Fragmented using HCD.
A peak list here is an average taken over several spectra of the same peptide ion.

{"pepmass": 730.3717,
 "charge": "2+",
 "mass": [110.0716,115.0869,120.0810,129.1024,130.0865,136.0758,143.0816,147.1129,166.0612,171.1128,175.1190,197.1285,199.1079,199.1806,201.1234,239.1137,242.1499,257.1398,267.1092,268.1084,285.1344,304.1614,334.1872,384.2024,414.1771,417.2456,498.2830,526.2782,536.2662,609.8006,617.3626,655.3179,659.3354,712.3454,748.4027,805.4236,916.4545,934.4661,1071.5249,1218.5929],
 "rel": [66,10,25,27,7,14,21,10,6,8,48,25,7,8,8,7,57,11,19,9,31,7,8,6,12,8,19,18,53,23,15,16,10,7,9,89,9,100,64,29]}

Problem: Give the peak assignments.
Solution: 175.1190: y1, 304.1614: y2, 417.2456: y3, 617.3626: y5, 748.4027: y6, 805.4236: y7, 934.4661: y8, 1071.5249: y9, 536.2662: y9++, 1218.5929: y10, 609.8006: y10++, 659.3354: y11++, 143.0816: b2, 242.1499: b3, 526.2782: b5, 655.3179: b6, 712.3454: b7, 916.4545: y8-H2O, 115.0869: a2, 498.2830: a5, 171.1128: internal AV, 201.1234: internal SI, 239.1137: internal HE-CO, 257.1398: internal FH-CO, 267.1092: internal HE, 285.1344: internal FH, 384.2024: internal VFH, 414.1771: internal FHE, 110.0716: H immonium, 120.0810: F immonium

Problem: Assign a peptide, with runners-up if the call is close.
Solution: AAVFHEGMSIIER
Estimated confidence: very high, 99%

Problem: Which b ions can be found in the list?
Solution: b2, b3, b5, b6 and b7.

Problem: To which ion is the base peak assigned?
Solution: You are looking at y8 at m/z 934.4661, which corresponds to the last 8 residues (EGMSIIER), charge 1+.

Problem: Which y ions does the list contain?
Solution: y1, y2, y3, y5, y6, y7, y8, y9, y10 and y11.